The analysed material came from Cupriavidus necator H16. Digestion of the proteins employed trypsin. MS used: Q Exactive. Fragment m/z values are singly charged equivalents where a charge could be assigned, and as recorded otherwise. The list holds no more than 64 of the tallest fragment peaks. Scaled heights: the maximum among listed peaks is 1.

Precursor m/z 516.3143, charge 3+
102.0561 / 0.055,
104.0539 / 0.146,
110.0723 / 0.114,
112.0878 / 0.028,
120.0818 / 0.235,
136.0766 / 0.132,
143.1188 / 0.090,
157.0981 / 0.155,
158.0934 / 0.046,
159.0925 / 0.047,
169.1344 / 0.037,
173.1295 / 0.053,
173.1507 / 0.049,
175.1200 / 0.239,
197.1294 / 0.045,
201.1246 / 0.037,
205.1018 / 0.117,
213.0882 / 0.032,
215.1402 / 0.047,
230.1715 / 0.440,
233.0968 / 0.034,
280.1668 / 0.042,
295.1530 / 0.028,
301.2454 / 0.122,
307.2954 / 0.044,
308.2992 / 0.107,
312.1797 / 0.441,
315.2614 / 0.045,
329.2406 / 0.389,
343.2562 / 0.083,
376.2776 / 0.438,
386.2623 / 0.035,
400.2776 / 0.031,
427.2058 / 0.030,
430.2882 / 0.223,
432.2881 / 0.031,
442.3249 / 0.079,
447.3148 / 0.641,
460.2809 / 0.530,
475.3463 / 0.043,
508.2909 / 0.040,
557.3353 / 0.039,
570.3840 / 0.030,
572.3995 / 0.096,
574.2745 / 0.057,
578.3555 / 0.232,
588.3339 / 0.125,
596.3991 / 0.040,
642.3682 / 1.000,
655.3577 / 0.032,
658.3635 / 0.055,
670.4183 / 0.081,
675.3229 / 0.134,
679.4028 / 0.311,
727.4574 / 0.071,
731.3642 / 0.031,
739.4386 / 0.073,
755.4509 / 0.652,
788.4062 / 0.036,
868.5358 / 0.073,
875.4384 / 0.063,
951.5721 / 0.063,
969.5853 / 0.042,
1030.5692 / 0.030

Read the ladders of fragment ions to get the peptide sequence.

Precursor record: m/z 516.3143 | charge 3+ | neutral mass 1545.921 Da.

y series, reading in from the C-terminus, initial value water plus a proton (19.018):
y1 376.2776: +357.2598 = K(+229.16)
y2 447.3148: +71.0372 = A
y3 578.3555: +131.0407 = M
y4 679.4028: +101.0473 = T
Between the last y ion and the whole peptide (MH+): 867.53 = unidentified residues

Beginning at a proton (1.007), read the b ions from the N-terminus:
b1 329.2406: +328.2333 = V with the terminal +229.16
b2 430.2882: +101.0476 = T
b4 642.3682: +212.0800 = perhaps D + P (order unknown)
b5 755.4509: +113.0827 = L/I
b6 868.5358: +113.0849 = L/I
b7 969.5853: +101.0495 = T
Interval from the last b ion to the full peptide (MH+ less H2O): 559.33 = unidentified residues

Partial sequence: [+229.1629]-VT[212.0800]LLTMAK[+229.1629]. L = Leu or Ile.

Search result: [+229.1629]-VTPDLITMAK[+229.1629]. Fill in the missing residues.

PD accounts for the 212.0800 gap (calc. 212.080).
Total: 1545.921 Da calculated, 1545.921 Da from the precursor.

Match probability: 0.99
Fragment matches: imm(M) = 104.0539; int. IT-H2O = 197.1294; int. TM-CO = 205.1018; int. PD = 213.0882; int. IT = 215.1402; tag ion = 230.1715; int. TM = 233.0968; a(1)+ = 301.2454; b(1)+ = 329.2406; y(1)+ = 376.2776; b(2)+ = 430.2882; y(2)+ = 447.3148; y(3)+ = 578.3555; b(4)+ = 642.3682; y(4)+ = 679.4028; a(5)+ = 727.4574; b(5)+ = 755.4509; b(6)+ = 868.5358; b(7)-H2O+ = 951.5721; b(7)+ = 969.5853